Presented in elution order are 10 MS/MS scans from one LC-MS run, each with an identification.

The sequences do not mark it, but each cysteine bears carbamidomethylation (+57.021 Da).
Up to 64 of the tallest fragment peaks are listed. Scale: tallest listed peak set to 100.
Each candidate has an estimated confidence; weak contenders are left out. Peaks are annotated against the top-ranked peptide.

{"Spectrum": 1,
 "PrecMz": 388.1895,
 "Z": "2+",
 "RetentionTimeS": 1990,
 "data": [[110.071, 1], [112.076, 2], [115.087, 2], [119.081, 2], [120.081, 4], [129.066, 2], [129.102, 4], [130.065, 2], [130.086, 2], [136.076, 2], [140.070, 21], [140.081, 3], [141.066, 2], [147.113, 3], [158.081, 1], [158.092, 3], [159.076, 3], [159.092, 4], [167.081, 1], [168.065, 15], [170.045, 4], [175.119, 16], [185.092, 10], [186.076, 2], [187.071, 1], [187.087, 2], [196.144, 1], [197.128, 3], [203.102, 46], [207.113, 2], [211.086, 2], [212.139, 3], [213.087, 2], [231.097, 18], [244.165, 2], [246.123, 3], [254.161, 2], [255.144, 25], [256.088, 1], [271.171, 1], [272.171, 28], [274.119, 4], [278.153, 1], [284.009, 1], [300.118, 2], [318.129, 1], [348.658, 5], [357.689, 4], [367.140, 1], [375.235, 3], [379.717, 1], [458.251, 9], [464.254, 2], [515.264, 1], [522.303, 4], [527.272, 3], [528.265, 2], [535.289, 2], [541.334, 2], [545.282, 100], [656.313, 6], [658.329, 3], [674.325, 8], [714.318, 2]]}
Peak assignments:
mz,ion
175.119,y1 +R
272.171,y2 +P
458.251,y3 +W
545.282,y4 +S
674.325,y5 +E
231.097,b2 +TE
318.129,b3 +S
158.092,y1-NH3
254.161,y2-H2O
255.144,y2-NH3
527.272,y4-H2O
656.313,y5-H2O
213.087,b2-H2O
300.118,b3-H2O
203.102,a2
246.123,internal-SW-CO
274.119,internal-SW
159.092,W immonium
Best candidate: TESWPR (99%)
Modifications: none
Calculated monoisotopic mass: 774.3661 Da
Mass error: -2.1 ppm
Intensity explained: 67%
Bond coverage: 5 of 5
Source protein: Large ribosomal subunit protein bL21m (MRPL21, Q7Z2W9)
Location: 164-169
Precursor neutral mass: 774.364 Da

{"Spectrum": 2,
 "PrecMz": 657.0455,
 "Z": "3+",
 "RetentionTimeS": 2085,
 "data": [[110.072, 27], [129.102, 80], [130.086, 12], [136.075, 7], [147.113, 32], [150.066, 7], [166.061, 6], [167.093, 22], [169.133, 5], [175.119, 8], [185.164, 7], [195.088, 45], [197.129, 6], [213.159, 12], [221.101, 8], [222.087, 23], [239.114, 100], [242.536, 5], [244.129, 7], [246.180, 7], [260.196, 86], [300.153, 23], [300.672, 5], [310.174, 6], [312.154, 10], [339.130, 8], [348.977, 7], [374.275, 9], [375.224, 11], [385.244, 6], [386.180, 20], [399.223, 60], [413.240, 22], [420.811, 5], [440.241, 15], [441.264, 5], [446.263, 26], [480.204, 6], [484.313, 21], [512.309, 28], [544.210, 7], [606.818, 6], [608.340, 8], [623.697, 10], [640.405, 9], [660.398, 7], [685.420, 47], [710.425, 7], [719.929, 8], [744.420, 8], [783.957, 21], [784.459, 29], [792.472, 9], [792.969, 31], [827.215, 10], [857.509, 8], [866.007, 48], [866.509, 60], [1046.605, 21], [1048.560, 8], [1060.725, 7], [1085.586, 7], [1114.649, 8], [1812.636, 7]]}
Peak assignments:
mz,ion
147.113,y1 +K
246.180,y2 +V
374.275,y3 +K
685.420,y6 +PVD
1114.649,y10
792.472,y14(2+)
866.007,y15(2+) +F
239.114,b2 +TH
386.180,b3 +F
1085.586,b9
129.102,y1-H2O
130.086,y1-NH3
783.957,y14-NH3(2+)
221.101,b2-H2O
312.154,internal-PVD
110.072,H immonium
784.459,y14-NH3(2+) isotope
866.509,y15(2+) isotope
Best candidate: THFTVRLTEAKPVDKVK (99%)
Modifications: none
Calculated monoisotopic mass: 1968.1156 Da
Mass error: -0.5 ppm
Intensity explained: 45%
Bond coverage: 8 of 16
Source protein: Large ribosomal subunit protein bL12m (MRPL12, P52815)
Location: 128-144
Precursor neutral mass: 1968.115 Da

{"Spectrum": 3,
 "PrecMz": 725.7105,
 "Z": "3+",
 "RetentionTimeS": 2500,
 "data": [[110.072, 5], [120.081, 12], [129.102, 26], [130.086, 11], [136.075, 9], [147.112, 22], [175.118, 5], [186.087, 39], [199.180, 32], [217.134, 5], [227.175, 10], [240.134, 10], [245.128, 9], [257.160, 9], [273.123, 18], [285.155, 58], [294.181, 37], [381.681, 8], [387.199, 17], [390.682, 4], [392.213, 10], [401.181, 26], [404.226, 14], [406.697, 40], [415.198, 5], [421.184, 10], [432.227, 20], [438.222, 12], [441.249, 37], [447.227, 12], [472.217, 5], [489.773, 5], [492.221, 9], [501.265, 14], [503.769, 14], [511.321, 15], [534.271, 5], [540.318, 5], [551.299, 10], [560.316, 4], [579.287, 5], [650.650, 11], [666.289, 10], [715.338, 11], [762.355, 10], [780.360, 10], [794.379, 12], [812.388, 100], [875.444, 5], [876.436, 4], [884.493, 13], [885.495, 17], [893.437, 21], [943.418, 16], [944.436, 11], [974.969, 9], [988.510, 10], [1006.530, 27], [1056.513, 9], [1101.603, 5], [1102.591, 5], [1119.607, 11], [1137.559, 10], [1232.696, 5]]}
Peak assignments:
mz,ion
147.112,y1 +K
392.213,y4 +ASS
715.338,y7 +GHE
812.388,y8 +P
406.697,y8(2+)
472.217,y9(2+) +M
1056.513,y10 +L
974.969,y20(2+)
227.175,b2 +LL
1006.530,b11
503.769,b11(2+)
1119.607,b12 +L
560.316,b12(2+)
1232.696,b13 +L
129.102,y1-H2O
130.086,y1-NH3
794.379,y8-H2O
988.510,b11-H2O
1101.603,b12-H2O
551.299,b12-H2O(2+)
199.180,a2
421.184,internal-PGHE
492.221,internal-PGHEA
110.072,H immonium
Best candidate: LLPAGHSVSGSLLMPGHEASSK (90%)
Modifications: none
Calculated monoisotopic mass: 2174.1154 Da
Mass error: -2.6 ppm
Intensity explained: 42%
Bond coverage: 8 of 21
Source protein: Neugrin (NGRN, Q9NPE2)
Location: 162-183
Precursor neutral mass: 2174.110 Da

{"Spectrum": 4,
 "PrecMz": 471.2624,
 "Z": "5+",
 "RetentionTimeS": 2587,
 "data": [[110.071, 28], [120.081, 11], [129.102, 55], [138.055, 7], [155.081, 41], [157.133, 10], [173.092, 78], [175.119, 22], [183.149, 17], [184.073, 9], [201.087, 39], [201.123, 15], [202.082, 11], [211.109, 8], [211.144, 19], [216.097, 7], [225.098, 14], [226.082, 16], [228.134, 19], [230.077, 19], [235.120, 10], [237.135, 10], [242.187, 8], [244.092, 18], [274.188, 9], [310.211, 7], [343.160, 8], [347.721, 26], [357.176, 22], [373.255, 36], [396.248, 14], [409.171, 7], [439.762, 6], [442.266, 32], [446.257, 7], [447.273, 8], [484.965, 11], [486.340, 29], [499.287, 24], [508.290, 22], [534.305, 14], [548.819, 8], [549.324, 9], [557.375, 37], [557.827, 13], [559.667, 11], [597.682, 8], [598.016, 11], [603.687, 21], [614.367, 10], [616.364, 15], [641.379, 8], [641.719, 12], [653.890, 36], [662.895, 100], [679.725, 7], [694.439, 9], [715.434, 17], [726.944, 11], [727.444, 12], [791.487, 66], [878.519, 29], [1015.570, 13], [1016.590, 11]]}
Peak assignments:
mz,ion
175.119,y1 +R
274.188,y2 +V
373.255,y3 +V
486.340,y4 +I
557.375,y5 +A
694.439,y6 +H
347.721,y6(2+)
791.487,y7 +P
396.248,y7(2+)
878.519,y8 +S
439.762,y8(2+)
1015.570,y9 +H
508.290,y9(2+)
557.827,y10(2+) +V
614.367,y11(2+) +L
662.895,y12(2+) +P
442.266,y12(3+)
726.944,y13(2+) +K
484.965,y13(3+)
603.687,y16(3+) +NEL
641.379,y17(3+) +L
679.725,y18(3+) +D
201.087,b2 +AE
499.287,y9-H2O(2+)
548.819,y10-H2O(2+)
653.890,y12-H2O(2+)
173.092,a2
183.149,internal-PL-CO
202.082,internal-ND-CO
211.144,internal-PL
216.097,internal-EN-CO
225.098,internal-HS
226.082,internal-EN-H2O
228.134,internal-LN
230.077,internal-ND
235.120,internal-PH
237.135,internal-VH
242.187,internal-LK
244.092,internal-EN
310.211,internal-PLV
343.160,internal-NDL
357.176,internal-LNE
447.273,internal-PLVH
534.305,internal-PLVHS
110.071,H immonium
549.324,y10-H2O(2+) isotope
641.719,y17(3+) isotope
727.444,y13(2+) isotope
Best candidate: AENDLNELKPLVHSPHAIVVR selected as M+1 (90%)
Modifications: none
Calculated monoisotopic mass: 2350.2757 Da
Intensity explained: 81%
Bond coverage: 17 of 20
Source protein: WD repeat-containing protein 26 (WDR26, Q9H7D7)
Location: 175-195
Precursor neutral mass: 2351.276 Da (M+1 peak)

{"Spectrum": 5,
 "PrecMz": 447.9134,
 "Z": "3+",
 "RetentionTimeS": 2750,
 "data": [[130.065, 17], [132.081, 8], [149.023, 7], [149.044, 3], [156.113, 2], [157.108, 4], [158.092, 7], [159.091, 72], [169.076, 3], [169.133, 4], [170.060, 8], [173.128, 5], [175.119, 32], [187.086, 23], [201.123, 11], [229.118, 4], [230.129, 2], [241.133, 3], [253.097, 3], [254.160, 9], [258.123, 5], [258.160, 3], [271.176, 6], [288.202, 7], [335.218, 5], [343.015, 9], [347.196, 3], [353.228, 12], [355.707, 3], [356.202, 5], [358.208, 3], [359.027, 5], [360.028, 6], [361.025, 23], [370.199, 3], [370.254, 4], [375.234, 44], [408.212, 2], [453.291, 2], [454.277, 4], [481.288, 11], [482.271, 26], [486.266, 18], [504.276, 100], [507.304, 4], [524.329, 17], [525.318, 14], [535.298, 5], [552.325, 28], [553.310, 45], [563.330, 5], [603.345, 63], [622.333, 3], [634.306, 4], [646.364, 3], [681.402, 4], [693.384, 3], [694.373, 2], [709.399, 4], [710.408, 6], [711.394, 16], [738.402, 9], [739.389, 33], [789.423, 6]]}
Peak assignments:
mz,ion
175.119,y1 +R
288.202,y2 +L
375.234,y3 +S
504.276,y4 +E
603.345,y5 +V
789.423,y6 +W
254.160,b2 +RP
353.228,b3 +V
482.271,b4 +Q(+0.98)
553.310,b5 +A
739.389,b6 +W
370.199,b6(2+)
157.108,y1-H2O
158.092,y1-NH3
271.176,y2-NH3
358.208,y3-NH3
486.266,y4-H2O
335.218,b3-H2O
535.298,b5-H2O
454.277,a4
711.394,a6
173.128,internal-SL-CO
201.123,internal-SL
229.118,internal-VQ(+0.98)
230.129,internal-AW-CO
258.123,internal-AW
159.091,W immonium
Best candidate: RPVQ(+0.98)AWVESLR (99%)
Modifications: deamidation on Q4
Calculated monoisotopic mass: 1340.7201 Da
Mass error: -1.3 ppm
Intensity explained: 67%
Bond coverage: 9 of 10
Source protein: Large ribosomal subunit protein uL4m (MRPL4, Q9BYD3)
Location: 60-70
Precursor neutral mass: 1340.718 Da

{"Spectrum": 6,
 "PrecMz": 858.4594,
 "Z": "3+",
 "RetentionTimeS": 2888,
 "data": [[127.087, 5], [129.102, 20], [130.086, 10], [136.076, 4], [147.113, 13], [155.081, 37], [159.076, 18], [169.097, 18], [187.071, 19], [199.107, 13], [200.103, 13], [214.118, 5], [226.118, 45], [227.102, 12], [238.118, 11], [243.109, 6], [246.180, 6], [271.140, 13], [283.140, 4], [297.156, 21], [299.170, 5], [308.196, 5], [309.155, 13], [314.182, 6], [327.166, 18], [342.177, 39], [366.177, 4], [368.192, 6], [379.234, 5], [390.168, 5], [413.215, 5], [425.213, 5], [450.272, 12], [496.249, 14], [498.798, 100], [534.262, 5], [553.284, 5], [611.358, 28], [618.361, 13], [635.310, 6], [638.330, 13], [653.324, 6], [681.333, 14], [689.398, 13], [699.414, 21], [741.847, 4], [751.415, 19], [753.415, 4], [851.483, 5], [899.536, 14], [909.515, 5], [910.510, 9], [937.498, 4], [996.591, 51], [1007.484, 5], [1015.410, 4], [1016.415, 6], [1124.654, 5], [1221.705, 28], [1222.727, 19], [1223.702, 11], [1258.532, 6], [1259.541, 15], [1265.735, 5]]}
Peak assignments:
mz,ion
147.113,y1 +K
246.180,y2 +V
618.361,y6
689.398,y7 +A
899.536,y9 +PL
450.272,y9(2+)
996.591,y10 +P
498.798,y10(2+)
1124.654,y12 +GA
1221.705,y13 +P
611.358,y13(2+)
937.498,y21(2+)
200.103,b3 +GAA
271.140,b4 +A
342.177,b5 +A
413.215,b6 +A
129.102,y1-H2O
130.086,y1-NH3
851.483,y19-H2O(2+)
496.249,b7-H2O
681.333,b9-H2O
1007.484,b13-H2O
314.182,a5
127.087,internal-PG-CO
155.081,internal-PG
159.076,internal-TG
169.097,internal-AP
199.107,internal-TP
214.118,internal-AAA
226.118,internal-QP
283.140,internal-GQP
297.156,internal-APAG
308.196,internal-PPL
327.166,internal-PGTA
379.234,internal-APPL
Best candidate: GAAAAATGQPGTAPAGTPGAPPLAGMAIVK selected as M+1 (90%)
Modifications: none
Calculated monoisotopic mass: 2571.3479 Da
Intensity explained: 71%
Bond coverage: 13 of 29
Source protein: Transcription intermediary factor 1-beta (TRIM28, Q13263)
Location: 525-554
Precursor neutral mass: 2572.356 Da (M+1 peak)

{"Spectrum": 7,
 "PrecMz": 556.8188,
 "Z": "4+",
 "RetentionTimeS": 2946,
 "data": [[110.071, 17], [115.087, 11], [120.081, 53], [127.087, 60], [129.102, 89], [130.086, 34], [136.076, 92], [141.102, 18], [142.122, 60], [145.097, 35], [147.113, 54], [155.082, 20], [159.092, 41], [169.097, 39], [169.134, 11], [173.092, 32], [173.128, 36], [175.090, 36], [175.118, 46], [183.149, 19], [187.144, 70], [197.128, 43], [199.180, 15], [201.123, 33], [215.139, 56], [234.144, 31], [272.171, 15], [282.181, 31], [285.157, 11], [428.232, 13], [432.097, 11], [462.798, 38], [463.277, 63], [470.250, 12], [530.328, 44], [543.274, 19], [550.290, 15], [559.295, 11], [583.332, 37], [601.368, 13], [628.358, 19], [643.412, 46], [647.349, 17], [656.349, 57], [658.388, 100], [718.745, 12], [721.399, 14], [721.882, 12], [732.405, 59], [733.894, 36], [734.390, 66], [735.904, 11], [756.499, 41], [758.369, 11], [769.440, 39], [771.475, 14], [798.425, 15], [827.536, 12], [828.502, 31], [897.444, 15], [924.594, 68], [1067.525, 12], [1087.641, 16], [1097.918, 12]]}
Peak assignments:
mz,ion
147.113,y1 +K
530.328,y5
643.412,y6 +I
756.499,y7 +L
827.536,y8 +A
924.594,y9 +P
462.798,y9(2+)
1087.641,y10 +Y
215.139,b2 +IT
734.390,b14(2+)
129.102,y1-H2O
130.086,y1-NH3
197.128,b2-H2O
187.144,a2
282.181,internal-PAL
285.157,internal-IGN
110.071,H immonium
136.076,Y immonium
Best candidate: ITAASQEHGLKYPALIGNLVK selected as M+1 (90%)
Modifications: none
Calculated monoisotopic mass: 2222.2423 Da
Intensity explained: 39%
Bond coverage: 8 of 20
Source protein: Large ribosomal subunit protein bL20m (MRPL20, Q9BYC9)
Location: 72-92
Precursor neutral mass: 2223.246 Da (M+1 peak)

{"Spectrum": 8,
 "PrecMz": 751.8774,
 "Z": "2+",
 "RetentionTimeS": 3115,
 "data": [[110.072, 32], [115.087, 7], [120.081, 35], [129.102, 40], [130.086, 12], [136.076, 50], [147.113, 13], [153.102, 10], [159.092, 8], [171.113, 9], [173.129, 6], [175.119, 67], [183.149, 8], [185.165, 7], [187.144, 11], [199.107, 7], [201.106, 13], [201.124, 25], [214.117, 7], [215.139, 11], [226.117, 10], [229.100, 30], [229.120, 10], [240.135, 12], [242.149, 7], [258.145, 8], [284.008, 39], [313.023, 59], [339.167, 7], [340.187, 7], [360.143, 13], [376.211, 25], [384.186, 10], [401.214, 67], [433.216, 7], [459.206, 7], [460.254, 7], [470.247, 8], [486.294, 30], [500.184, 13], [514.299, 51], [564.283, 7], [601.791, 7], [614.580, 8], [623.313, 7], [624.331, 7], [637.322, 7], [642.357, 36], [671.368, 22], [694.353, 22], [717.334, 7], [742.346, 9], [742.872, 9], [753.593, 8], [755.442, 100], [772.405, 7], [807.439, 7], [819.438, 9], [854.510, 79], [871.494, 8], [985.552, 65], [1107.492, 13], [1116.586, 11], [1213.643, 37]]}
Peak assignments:
mz,ion
175.119,y1 +R
401.214,y3 +PE
514.299,y4 +L
642.357,y5 +Q
755.442,y6 +L
854.510,y7 +V
985.552,y8 +M
1116.586,y9 +M
1213.643,y10 +P
384.186,y3-NH3
500.184,b5-NH3
742.872,precursor-NH3(2+)
201.106,internal-PM-CO
229.100,internal-PM
242.149,internal-LQ
340.187,internal-LPE
360.143,internal-PMM
459.206,internal-PMMV
Best candidate: SSNPMMVLQLPER selected as M+1 (90%)
Modifications: none
Calculated monoisotopic mass: 1500.7429 Da
Intensity explained: 48%
Bond coverage: 9 of 12
Source protein: mRNA export factor RAE1 (RAE1, P78406)
Location: 160-172
Precursor neutral mass: 1501.740 Da (M+1 peak)

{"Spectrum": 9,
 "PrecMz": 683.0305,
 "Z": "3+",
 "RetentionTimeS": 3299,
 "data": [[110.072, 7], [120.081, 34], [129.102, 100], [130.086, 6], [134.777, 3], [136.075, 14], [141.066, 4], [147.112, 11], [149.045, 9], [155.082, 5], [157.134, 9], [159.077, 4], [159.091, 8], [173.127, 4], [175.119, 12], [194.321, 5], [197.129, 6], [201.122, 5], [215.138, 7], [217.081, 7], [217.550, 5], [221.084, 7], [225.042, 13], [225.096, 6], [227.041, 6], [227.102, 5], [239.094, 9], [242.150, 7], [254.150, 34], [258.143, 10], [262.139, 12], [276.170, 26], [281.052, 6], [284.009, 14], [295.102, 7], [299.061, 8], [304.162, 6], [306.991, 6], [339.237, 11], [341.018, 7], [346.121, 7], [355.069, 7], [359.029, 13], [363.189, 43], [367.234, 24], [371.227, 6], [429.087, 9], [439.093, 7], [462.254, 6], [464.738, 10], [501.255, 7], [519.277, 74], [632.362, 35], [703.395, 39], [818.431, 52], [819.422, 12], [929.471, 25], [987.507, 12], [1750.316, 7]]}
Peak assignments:
mz,ion
147.112,y1 +K
262.139,y2 +D
363.189,y3 +T
462.254,y4 +V
519.277,y5 +G
632.362,y6 +L
703.395,y7 +A
818.431,y8 +D
276.170,b2 +FK
987.507,b9
129.102,y1-H2O
130.086,y1-NH3
464.738,y9-H2O(2+)
155.082,internal-PG
173.127,internal-IS-CO
201.122,internal-IS
217.081,internal-SE
242.150,internal-LQ
254.150,internal-PGV
258.143,internal-GVT
346.121,internal-SEE
367.234,internal-PGVI
371.227,internal-LGVT
120.081,F immonium
Best candidate: FKPGVISEELQDALGVTDK selected as M+1 (90%)
Modifications: none
Calculated monoisotopic mass: 2045.0681 Da
Intensity explained: 66%
Bond coverage: 10 of 18
Source protein: Zinc finger CCHC domain-containing protein 8 (ZCCHC8, Q6NZY4)
Location: 286-304
Precursor neutral mass: 2046.070 Da (M+1 peak)

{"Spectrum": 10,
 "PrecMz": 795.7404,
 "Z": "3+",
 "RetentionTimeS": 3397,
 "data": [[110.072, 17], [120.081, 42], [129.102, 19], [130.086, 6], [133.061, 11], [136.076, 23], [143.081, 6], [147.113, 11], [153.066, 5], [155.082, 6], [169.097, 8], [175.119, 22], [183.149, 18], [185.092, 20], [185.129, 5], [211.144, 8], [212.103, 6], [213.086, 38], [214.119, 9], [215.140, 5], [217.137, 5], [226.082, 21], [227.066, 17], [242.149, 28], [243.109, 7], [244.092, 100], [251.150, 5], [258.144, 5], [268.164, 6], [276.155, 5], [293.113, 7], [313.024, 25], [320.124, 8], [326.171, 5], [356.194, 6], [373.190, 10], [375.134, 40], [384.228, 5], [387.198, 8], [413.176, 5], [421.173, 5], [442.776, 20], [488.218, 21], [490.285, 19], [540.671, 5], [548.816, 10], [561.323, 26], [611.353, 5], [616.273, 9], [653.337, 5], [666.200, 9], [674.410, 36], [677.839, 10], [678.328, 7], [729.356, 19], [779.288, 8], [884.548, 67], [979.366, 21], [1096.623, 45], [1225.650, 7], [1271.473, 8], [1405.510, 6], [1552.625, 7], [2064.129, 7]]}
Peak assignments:
mz,ion
147.113,y1 +K
276.155,y2 +E
490.285,y4 +TL
561.323,y5 +A
674.410,y6 +L
884.548,y8 +PL
442.776,y8(2+)
1096.623,y10 +PD
548.816,y10(2+)
1225.650,y11 +E
244.092,b2 +DQ
375.134,b3 +M
488.218,b4 +L
616.273,b5 +Q
729.356,b6 +I
129.102,y1-H2O
130.086,y1-NH3
258.144,y2-H2O
226.082,b2-H2O
227.066,b2-NH3
183.149,internal-PL-CO
185.092,internal-PD-CO
185.129,internal-LA
211.144,internal-PL
213.086,internal-PD
215.140,internal-TL
242.149,internal-LQ
243.109,internal-QN
326.171,internal-DPL
356.194,internal-IQN
373.190,internal-QML
Best candidate: DQMLQIQNSTEPDPLLATLEK selected as M+1 (90%)
Modifications: none
Calculated monoisotopic mass: 2383.1941 Da
Intensity explained: 66%
Bond coverage: 13 of 20
Source protein: Serine/threonine-protein phosphatase 6 regulatory subunit 3 (PPP6R3, Q5H9R7)
Location: 224-244
Precursor neutral mass: 2384.199 Da (M+1 peak)

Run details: This sample is of Homo sapiens origin. The enzyme used for digestion was trypsin. The fragmentation method was HCD.